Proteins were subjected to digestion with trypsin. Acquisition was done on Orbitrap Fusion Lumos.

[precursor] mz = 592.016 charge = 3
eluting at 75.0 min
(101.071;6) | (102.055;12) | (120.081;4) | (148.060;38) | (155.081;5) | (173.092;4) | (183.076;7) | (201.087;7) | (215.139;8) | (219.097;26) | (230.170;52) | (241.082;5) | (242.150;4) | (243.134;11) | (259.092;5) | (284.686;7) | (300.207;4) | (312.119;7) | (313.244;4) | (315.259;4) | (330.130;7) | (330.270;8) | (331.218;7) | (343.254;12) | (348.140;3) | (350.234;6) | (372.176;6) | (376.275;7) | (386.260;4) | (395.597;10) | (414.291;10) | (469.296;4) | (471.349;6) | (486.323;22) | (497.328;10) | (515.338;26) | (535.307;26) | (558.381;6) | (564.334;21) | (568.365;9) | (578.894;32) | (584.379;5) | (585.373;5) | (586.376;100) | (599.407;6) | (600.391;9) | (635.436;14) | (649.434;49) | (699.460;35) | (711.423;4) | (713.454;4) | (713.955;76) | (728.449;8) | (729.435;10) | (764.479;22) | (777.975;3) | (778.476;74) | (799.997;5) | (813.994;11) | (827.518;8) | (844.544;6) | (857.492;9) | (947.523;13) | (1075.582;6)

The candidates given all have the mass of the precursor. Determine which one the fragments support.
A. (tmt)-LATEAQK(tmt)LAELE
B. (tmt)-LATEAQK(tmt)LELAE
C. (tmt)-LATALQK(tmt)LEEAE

(tmt)-LATALQK(tmt)LEEAE, labeled C. Series b and y, matched ions: 5 for A, 7 for B and 15 for C.

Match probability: 99%
Annotated peaks:
586.376	b4
713.955	b9 2+
778.476	b10 2+
230.170	whole tag
649.434	b8 2+
148.060	y1
699.460	b5
515.338	b3
219.097	y2
486.323	QK(tmt) internal
947.523	y6
343.254	b1
102.055	immonium E
243.134	LE internal
813.994	b11 2+
497.328	b3-H2O
414.291	b2
729.435	K(tmt)LEE internal
600.391	K(tmt)LE internal
568.365	b4-H2O
215.139	LE-CO internal
827.518	b6
728.449	QK(tmt)LE internal
330.130	y3-H2O
201.087	y2-H2O
471.349	K(tmt)L internal
1075.582	y7
599.407	LQK(tmt) internal
372.176	LEE internal
101.071	immonium Q
558.381	a4
241.082	EE-H2O internal
259.092	EE internal
155.081	AT-H2O internal
584.379	b7-NH3 2+
173.092	AT internal
315.259	a1
242.150	LQ internal
348.140	y3